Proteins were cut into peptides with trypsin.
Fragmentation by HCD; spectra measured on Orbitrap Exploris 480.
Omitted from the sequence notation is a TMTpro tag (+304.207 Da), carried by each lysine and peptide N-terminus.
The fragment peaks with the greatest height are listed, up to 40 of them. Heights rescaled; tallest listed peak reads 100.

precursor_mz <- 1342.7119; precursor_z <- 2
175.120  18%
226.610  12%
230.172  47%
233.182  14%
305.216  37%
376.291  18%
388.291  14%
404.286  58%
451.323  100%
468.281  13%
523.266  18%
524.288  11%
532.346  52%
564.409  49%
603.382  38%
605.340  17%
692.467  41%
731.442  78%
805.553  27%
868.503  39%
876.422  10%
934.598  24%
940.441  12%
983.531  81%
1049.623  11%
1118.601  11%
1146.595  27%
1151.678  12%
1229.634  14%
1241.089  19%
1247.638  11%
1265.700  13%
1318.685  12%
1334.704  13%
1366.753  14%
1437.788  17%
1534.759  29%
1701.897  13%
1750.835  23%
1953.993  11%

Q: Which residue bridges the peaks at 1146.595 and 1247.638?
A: Observed difference: 101.043. Matching residue: threonine (T). Residue mass: 101.048.

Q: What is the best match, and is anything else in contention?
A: VQAQHDYTATDTDELQLK
Confidence: 99%
Could also be: nothing close

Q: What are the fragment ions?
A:
| m/z | ion |
|---|---|
| 305.22 | tag ion |
| 376.29 | a1 |
| 404.29 | b1 |
| 451.32 | y1 |
| 532.35 | b2 |
| 564.41 | y2 |
| 603.38 | b3 |
| 692.47 | y3 |
| 731.44 | b4 |
| 805.55 | y4 |
| 868.50 | b5 |
| 934.60 | y5 |
| 940.44 | b14++ |
| 983.53 | b6 |
| 1049.62 | y6 |
| 1118.60 | a7 |
| 1146.60 | b7 |
| 1229.63 | b8-H2O |
| 1247.64 | b8 |
| 1265.70 | y8 |
| 1318.69 | b9 |
| 1366.75 | y9 |
| 1437.79 | y10 |
| 1534.76 | b11 |
| 1701.90 | y12 |
| 1750.84 | b13 |
| 1953.99 | y14 |

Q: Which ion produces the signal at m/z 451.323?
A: Assignment for m/z 451.323: y1, i.e. the last residue (K), charge 1+.